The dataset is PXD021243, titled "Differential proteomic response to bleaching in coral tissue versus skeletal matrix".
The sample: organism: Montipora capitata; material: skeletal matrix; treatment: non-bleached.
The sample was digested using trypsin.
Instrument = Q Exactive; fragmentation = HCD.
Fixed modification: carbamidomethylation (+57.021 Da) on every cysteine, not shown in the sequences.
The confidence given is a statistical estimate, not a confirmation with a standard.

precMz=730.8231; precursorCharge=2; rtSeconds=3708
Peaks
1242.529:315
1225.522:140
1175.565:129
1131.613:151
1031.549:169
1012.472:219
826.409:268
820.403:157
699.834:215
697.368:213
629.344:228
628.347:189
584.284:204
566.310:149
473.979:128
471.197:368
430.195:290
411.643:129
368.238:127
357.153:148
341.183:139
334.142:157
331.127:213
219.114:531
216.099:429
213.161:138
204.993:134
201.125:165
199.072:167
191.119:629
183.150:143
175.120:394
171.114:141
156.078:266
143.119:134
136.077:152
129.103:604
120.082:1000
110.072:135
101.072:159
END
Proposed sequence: FADDGEELLNSNH
Reliability: almost certain, 99%
Modifications: none
Formula: C61H89N17O25
Calculated monoisotopic mass: 1459.6216 Da
Precursor error: +6.9 ppm
Explained intensity: 46%
Measured neutral mass: 1459.632 Da
Cleavage: one end was not made by the enzyme
Order not shown by the fragments: F1-A2, G5-E6, S11-N12
Annotation: y1 (156.078), y3 (357.153), y4 (471.197), y5 (584.284), y6 (697.368), y7 (826.409), y9 (1012.472), y11 (1242.529), b2 (219.114), b3 (334.142), a2 (191.119), Imm-H (110.072), Imm-F (120.082)